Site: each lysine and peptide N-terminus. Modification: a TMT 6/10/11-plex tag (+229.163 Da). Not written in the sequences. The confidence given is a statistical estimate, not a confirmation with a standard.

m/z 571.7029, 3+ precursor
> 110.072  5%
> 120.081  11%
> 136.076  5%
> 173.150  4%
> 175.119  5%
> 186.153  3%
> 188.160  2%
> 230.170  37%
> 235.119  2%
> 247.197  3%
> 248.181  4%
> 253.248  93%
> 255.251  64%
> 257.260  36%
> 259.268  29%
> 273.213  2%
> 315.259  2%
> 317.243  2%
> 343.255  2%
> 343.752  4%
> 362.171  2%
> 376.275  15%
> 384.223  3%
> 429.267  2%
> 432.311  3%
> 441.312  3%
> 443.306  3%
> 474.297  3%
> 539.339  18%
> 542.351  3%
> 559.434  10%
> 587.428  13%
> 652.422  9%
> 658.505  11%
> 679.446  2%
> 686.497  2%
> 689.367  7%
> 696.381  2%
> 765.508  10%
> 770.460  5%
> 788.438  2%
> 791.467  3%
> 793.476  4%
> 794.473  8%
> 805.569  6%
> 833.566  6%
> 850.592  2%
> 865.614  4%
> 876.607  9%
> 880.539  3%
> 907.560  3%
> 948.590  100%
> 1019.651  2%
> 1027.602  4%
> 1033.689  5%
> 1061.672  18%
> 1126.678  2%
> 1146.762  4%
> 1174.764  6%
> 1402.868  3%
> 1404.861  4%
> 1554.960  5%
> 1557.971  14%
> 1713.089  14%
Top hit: KVFDLLYK
Probability correct: 0.99
Modifications: only the fixed ones; Precursor mass error: +1.4 ppm; Backbone bonds with an ion: 7 of 7; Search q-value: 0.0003; Species: Pisum sativum; Residues the ladder does not order: none
Assigned peaks: {"y1": 376.275, "y2": 539.339, "y3": 652.422, "y4": 765.508, "y5": 880.539, "y6": 1027.602, "y7": 1126.678, "b1": 587.428, "b2": 686.497, "b2++": 343.752, "b3": 833.566, "b4": 948.590, "b5": 1061.672, "b6": 1174.764, "a1": 559.434, "a2": 658.505, "a3": 805.569, "a6": 1146.762, "precursor": 1713.089, "int VFD": 362.171, "F immonium": 120.081, "Y immonium": 136.076, "tag ion": 230.170}

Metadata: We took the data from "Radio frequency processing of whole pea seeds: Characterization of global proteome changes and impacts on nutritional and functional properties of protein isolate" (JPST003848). Sample species: Lathyrus oleraceus subsp. oleraceus. Conditions of this sample: material: seed protein isolate. Digested with trypsin. Measured on Q Exactive.